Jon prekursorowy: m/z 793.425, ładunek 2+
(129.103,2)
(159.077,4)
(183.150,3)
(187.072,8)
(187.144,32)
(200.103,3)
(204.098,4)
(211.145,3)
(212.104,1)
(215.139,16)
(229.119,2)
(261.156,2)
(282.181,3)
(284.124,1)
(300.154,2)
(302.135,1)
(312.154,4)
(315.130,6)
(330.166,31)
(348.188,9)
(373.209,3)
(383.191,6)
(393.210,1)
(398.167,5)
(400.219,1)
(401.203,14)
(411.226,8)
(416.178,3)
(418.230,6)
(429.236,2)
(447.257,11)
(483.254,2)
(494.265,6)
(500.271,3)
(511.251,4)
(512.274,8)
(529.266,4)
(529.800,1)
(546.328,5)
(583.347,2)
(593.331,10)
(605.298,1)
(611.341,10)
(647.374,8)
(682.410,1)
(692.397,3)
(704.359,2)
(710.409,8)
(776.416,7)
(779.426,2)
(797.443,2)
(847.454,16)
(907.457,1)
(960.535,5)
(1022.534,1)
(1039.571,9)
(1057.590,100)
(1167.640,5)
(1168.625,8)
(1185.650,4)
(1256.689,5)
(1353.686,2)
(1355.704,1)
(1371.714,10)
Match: TLDAQPIAETVVSNK
Probability correct: 99%
Modifications: none; Calculated monoisotopic mass: 1584.8359 Da; Bonds covered: 12 of 14; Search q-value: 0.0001; Protein match: NTF2-related export protein (LOC113498689, A0A7E5W2T7); Residues: 73-87; Observed mass: 1584.835 Da; Residues the ladder does not order: T1-L2, N14-K15
Labelled peaks: 261.156 y2, 348.188 y3, 447.257 y4, 546.328 y5, 647.374 y6, 776.416 y7, 847.454 y8, 960.535 y9, 1057.590 y10, 1185.650 y11, 593.331 y11++, 1256.689 y12, 1371.714 y13, 215.139 b2, 330.166 b3, 401.203 b4, 529.266 b5, 129.103 y1-H2O, 1039.571 y10-H2O, 1167.640 y11-H2O, 1168.625 y11-NH3, 312.154 b3-H2O, 383.191 b4-H2O, 511.251 b5-H2O, 187.144 a2, 373.209 a4, 159.077 internal DA-CO, 183.150 internal PI-CO, 187.072 internal DA, 200.103 internal AQ, 211.145 internal PI, 229.119 internal LD, 282.181 internal PIA, 284.124 internal AET-H2O, 300.154 internal LDA, 302.135 internal AET, 315.130 internal DAQ, 400.219 internal VVSN, 411.226 internal PIAE, 429.236 internal ETVV, 512.274 internal PIAET, 611.341 internal PIAETV

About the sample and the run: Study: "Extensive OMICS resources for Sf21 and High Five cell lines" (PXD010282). Organisms in this study: Spodoptera frugiperda and Trichoplusia ni. Experimental condition: strain: High Five; material: cells; extract: tryptic peptides, high pH reversed-phase prefractionated; method: MaxQuant Andromeda peak list, HCD FTMS. Enzyme: trypsin. These are deconvoluted peaks, so an ion of higher charge, the precursor included, can appear at its 1+ m/z.